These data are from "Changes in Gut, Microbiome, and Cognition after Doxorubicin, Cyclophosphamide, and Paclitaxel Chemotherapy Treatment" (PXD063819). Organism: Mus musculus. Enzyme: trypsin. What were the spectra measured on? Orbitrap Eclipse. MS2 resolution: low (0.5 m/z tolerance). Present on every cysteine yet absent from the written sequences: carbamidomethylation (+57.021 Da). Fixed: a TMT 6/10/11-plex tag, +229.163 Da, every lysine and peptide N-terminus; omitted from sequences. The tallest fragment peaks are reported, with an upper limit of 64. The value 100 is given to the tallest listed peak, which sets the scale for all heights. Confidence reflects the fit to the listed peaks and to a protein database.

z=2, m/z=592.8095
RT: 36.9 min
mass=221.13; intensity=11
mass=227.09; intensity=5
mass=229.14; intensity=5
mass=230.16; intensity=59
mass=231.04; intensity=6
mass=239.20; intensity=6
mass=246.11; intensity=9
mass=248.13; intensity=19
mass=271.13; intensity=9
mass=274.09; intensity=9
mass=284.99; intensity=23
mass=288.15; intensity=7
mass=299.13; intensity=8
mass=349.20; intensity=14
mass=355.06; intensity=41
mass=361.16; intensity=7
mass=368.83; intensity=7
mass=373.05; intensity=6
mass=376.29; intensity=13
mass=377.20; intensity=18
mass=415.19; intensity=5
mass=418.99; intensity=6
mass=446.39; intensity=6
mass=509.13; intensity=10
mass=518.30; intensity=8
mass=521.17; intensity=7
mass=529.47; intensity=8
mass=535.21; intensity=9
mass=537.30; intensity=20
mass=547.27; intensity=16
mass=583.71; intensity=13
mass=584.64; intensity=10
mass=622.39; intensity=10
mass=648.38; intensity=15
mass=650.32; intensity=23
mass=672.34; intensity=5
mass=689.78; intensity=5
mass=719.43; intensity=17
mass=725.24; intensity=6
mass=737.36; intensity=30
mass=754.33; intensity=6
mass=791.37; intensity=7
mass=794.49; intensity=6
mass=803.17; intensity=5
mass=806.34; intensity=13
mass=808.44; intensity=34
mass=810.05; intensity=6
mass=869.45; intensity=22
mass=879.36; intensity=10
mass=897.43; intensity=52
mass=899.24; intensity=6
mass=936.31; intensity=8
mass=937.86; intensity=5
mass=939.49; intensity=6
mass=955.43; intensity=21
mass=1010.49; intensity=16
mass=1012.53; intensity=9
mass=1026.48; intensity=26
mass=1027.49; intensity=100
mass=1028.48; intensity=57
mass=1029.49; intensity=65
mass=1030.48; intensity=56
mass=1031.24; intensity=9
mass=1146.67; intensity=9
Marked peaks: y2 +IR 288.15; y4 +SC 535.21; y5 +L 648.38; y6 +C 808.44; b1 +F 377.20; b2 +C 537.30; b3 +L 650.32; b4 +S 737.36; b5 +C 897.43; b6 +I 1010.49; y2-NH3 271.13; y4-NH3 518.30; y6-NH3 791.37; b4-H2O 719.43; b5-H2O 879.36; a1 349.20; a2 509.13; a3 622.39; a5 869.45; precursor-H2O 2+ 583.71
Best match: FCLSCIR (confidence 99%)
Mods: only the fixed ones | Mass error: -0.0 ppm | Intensity explained: 32% | Bonds covered: 6 of 6 | From protein: DNA (cytosine-5)-methyltransferase 1 (Dnmt1, P13864) | Measured neutral mass: 1183.604 Da | Residues the ladder does not order: none